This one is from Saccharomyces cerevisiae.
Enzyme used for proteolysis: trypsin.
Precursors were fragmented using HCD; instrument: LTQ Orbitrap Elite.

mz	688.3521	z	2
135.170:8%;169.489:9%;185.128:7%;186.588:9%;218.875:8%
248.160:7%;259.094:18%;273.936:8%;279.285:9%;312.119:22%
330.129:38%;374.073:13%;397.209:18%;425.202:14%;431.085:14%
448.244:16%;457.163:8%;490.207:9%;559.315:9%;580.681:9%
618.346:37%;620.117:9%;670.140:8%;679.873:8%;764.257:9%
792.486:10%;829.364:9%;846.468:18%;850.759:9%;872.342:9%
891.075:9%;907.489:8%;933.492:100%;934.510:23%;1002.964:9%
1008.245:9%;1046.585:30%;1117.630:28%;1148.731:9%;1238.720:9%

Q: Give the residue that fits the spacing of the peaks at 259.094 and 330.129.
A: With a residue mass of 71.037, alanine (A) matches the gap of 71.035.

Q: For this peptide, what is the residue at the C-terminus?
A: K, lysine.

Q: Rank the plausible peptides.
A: {"EEAISK[+100.0160]AVEATK": "99%"}

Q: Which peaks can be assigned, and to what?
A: y8+ = 933.492 | b3+ = 330.129 | y6+ = 618.346 | y9+ = 1046.585 | y10+ = 1117.630 | b3-H2O+ = 312.119 | y7+ = 846.468 | b2+ = 259.094 | y4+ = 448.244 | b4-H2O+ = 425.202 | y10++ = 559.315 | y2+ = 248.160 | int. AI = 185.128

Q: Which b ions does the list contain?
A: b2 and b3.

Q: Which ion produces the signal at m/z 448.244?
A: Identity of m/z 448.244: y4+ - the last 4 residues (EATK), charge 1+.

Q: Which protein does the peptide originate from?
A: 2-isopropylmalate synthase 2, mitochondrial (LEU9, Q12166), residues 172 to 183; number of other genes with the same peptide: 1.